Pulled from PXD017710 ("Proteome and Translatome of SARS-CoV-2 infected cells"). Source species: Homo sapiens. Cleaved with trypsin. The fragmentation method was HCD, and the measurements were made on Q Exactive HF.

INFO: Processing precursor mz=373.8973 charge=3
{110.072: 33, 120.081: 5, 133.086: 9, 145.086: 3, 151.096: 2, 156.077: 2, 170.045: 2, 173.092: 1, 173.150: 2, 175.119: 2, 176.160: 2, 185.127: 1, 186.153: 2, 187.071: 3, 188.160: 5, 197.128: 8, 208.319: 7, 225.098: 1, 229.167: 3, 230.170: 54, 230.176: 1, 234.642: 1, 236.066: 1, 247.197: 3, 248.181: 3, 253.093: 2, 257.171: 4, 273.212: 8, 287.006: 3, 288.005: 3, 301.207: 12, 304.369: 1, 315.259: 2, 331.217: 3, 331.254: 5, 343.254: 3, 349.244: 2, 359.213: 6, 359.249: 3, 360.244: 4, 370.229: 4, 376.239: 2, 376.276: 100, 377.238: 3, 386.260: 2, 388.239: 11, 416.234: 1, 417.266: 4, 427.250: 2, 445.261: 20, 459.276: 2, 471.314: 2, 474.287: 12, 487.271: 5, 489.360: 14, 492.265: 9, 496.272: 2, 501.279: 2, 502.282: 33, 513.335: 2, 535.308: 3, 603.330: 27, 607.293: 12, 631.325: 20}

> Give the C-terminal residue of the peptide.
Lysine, i.e. K.

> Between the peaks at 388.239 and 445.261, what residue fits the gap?
Difference 57.022, in line with glycine (G) (residue mass 57.021).

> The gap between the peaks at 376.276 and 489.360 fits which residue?
Measured gap 113.084 versus residue mass 113.084: a match to leucine or isoleucine (L/I).

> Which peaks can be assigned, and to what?
376.276 y1, 230.170 tag ion, 502.282 b4, 603.330 a5, 631.325 b5, 445.261 b3, 489.360 y2, 474.287 a4, 301.207 b1, 388.239 b2, 273.212 a1, 370.229 b2-H2O, 360.244 a2, 417.266 a3, 359.249 y1-NH3, 187.071 internal-GE, 427.250 b3-H2O

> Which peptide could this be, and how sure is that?
(tmt)-ASGGEIK(tmt) [0.99]

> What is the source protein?
LIM domain and actin-binding protein 1 (LIMA1, Q9UHB6), residues 293 to 299.